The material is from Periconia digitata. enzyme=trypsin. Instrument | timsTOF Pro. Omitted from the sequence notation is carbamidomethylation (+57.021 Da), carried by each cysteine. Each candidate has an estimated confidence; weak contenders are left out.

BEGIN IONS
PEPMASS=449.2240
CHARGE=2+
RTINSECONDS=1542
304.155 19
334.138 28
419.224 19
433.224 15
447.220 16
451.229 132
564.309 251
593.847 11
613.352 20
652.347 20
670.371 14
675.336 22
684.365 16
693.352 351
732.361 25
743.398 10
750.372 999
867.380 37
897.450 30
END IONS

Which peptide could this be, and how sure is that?
FGEIFER
Probability: 99%

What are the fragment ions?
334.138 -> b3, 419.224 -> a4, 447.220 -> b4, 451.229 -> y3, 564.309 -> y4, 675.336 -> y5-H2O, 693.352 -> y5, 732.361 -> y6-H2O, 750.372 -> y6

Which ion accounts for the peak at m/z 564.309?
mz=564.309; ion=y4; description=the last 4 residues (IFER), charge 1+

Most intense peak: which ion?
The peak at m/z 750.372 is y6: the last 6 residues (GEIFER), charge 1+.

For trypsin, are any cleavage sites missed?
Missed cleavages: none.